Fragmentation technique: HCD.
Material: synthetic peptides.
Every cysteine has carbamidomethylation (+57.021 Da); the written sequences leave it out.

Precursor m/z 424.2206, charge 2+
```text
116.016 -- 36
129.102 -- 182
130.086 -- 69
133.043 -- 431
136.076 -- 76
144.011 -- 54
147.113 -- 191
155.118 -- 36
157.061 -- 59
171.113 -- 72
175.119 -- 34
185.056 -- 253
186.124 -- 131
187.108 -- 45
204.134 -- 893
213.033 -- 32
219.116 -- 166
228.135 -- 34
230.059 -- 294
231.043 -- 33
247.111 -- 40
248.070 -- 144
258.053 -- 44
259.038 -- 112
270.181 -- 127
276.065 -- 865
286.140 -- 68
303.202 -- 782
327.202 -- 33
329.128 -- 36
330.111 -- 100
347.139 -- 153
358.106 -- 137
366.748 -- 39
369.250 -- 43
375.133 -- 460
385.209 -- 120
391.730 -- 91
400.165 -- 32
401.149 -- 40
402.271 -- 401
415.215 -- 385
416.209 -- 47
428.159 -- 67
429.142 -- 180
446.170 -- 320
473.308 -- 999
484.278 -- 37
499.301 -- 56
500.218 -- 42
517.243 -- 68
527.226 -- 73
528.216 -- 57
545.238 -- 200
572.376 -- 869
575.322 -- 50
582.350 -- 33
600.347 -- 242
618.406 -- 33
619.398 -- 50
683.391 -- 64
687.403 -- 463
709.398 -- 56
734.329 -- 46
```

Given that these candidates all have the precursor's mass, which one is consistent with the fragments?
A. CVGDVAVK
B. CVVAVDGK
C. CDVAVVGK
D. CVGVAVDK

C
Compare the matched b and y ions: 2 for A, 3 for B, 11 for C and 2 for D.

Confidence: near certain
Labelled peaks: y(1)-H2O at 129.102, y(1)-NH3 at 130.086, a(1) at 133.043, y(1) at 147.113, int VA at 171.113, y(2)-H2O at 186.124, y(2)-NH3 at 187.108, y(2) at 204.134, a(2) at 248.070, b(2)-H2O at 258.053, int VAV at 270.181, b(2) at 276.065, int DVA at 286.140, y(3) at 303.202, int AVVG at 327.202, a(3) at 347.139, int VAVV at 369.250, b(3) at 375.133, int DVAV at 385.209, y(4) at 402.271, p-H2O++ at 415.215, b(4)-H2O at 428.159, b(4) at 446.170, y(5) at 473.308, a(5) at 517.243, b(5)-H2O at 527.226, b(5) at 545.238, y(6) at 572.376, y(7) at 687.403